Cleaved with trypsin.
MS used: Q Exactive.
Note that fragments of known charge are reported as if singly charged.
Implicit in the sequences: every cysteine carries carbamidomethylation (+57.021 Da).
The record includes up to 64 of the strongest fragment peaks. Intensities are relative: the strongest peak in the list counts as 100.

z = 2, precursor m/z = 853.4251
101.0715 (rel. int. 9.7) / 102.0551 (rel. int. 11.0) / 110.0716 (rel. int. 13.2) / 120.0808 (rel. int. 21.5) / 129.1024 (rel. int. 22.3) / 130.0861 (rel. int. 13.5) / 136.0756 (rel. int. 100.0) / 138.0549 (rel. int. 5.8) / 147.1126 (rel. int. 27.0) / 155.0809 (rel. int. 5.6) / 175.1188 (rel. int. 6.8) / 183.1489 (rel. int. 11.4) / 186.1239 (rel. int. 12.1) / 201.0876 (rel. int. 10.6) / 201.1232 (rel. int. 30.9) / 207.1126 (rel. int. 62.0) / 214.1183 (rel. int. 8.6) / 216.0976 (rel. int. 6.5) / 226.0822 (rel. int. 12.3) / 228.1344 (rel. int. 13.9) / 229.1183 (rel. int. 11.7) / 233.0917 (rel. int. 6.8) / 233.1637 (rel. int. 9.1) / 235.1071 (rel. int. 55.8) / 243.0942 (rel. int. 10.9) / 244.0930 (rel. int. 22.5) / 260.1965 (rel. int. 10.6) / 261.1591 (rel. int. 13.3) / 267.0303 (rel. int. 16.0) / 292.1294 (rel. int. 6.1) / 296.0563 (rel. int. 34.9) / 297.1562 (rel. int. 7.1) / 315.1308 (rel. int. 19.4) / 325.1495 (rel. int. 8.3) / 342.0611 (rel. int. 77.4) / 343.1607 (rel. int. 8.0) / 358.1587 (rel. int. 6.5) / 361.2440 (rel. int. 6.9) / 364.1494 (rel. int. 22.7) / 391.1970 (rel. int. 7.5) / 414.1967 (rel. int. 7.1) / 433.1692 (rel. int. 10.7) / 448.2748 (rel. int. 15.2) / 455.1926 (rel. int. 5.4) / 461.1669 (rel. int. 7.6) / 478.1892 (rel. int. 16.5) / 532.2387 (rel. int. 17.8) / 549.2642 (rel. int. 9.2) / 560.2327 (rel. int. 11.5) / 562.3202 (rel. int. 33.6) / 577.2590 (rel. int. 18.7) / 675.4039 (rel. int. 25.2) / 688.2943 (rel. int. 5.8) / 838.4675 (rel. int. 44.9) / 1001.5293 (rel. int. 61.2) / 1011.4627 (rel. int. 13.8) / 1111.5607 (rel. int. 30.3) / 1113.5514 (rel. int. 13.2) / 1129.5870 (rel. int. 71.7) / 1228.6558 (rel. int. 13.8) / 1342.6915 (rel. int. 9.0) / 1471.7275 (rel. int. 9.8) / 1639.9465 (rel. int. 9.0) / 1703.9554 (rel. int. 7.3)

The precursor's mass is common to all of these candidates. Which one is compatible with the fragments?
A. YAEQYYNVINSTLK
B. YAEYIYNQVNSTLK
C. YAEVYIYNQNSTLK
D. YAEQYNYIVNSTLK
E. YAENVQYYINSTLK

E, that is, YAENVQYYINSTLK.

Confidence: almost certain
Ions assigned:
ion	m/z
Imm-Q	101.07
Imm-E	102.06
y1-H2O	129.10
y1-NH3	130.09
Imm-Y	136.08
y1	147.11
int. NV-CO	186.12
int. AE	201.09
a2	207.11
int. NV	214.12
int. EN-CO	216.10
int. EN-H2O	226.08
int. VQ	228.13
b2	235.11
int. EN	244.09
y2	260.20
int. QY	292.13
int. AEN	315.13
int. ENV-H2O	325.15
int. ENV	343.16
y3	361.24
b3	364.15
int. VQY	391.20
int. AENV	414.20
y4	448.27
int. QYY	455.19
b4-NH3	461.17
b4	478.19
a5	549.26
b5-NH3	560.23
y5	562.32
b5	577.26
y6	675.40
b6-NH3	688.29
y7	838.47
y8	1001.53
y9	1129.59
y10	1228.66
y11	1342.69
y12	1471.73